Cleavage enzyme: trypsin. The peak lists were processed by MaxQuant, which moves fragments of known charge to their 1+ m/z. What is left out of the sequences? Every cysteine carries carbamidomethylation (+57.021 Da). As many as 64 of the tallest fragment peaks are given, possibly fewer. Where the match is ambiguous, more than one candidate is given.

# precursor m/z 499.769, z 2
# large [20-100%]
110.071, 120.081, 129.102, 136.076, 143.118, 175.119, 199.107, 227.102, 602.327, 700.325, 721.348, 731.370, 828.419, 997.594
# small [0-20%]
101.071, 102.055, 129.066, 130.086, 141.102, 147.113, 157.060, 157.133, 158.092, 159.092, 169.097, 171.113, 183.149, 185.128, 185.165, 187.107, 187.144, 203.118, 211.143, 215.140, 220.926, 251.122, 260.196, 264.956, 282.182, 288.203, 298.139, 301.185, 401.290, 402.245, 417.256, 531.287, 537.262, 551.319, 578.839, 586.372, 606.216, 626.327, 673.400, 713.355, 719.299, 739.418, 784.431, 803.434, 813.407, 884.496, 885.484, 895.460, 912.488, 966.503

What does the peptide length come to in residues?
Length: 9 residues.

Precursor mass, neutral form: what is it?
A neutral mass of 997.523 Da follows from (m/z − 1.00728) × 2.

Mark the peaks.
- 175.119: y1+
- 402.245: y3+
- 531.287: y4+
- 602.327: y5+
- 731.370: y6+
- 828.419: y7+
- 171.113: b2+
- 158.092: y1-NH3+
- 713.355: y6-H2O+
- 143.118: a2+
- 298.139: internal PEA
- 101.071: immonium Q
- 102.055: immonium E

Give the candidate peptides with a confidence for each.
GLPEAEVQR (confidence 0.99)

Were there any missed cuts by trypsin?
No.

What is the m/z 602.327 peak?
What appears at m/z 602.327 is y5+, namely the last 5 residues (AEVQR), charge 1+.